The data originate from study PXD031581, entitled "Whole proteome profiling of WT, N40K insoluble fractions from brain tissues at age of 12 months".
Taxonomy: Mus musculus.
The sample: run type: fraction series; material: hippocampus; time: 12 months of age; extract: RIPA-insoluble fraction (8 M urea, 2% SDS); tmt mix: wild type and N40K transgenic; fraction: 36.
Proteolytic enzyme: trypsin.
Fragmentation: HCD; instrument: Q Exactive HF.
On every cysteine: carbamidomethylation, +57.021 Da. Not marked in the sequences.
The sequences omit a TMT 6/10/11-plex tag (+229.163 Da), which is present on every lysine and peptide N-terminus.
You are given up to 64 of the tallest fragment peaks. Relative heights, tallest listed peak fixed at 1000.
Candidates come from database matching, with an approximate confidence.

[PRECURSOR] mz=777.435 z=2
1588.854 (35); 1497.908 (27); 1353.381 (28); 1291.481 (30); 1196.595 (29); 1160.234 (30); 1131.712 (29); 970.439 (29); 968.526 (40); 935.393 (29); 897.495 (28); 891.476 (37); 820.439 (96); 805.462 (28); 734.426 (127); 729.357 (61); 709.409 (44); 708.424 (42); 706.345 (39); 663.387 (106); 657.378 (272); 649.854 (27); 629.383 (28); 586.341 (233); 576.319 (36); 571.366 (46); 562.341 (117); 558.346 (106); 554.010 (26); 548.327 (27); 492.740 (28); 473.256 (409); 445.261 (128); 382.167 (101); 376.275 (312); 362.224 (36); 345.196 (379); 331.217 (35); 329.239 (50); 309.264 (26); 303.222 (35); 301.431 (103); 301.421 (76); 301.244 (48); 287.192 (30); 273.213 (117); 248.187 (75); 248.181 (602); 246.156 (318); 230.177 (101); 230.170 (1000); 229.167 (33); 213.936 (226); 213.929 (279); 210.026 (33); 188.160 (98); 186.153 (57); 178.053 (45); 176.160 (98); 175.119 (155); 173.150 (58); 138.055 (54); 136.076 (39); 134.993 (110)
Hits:
1) DQIAYATGEK | confident, 99%
Mods: only the fixed ones
Chemical formula: C63[13C]8H114N14[15N]2O22
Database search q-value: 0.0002
Species: Mus musculus
Observed mass: 1552.855 Da
Peak identities: 230.170 -> intact tag, 473.256 -> b2, 345.196 -> b1, 376.275 -> y1, 657.378 -> b4, 586.341 -> b3, 445.261 -> a2, 734.426 -> y5, 562.341 -> y3, 558.346 -> a3, 663.387 -> y4, 820.439 -> b5, 968.526 -> y7, 136.076 -> imm. Y, 891.476 -> b6, 897.495 -> y6, 629.383 -> a4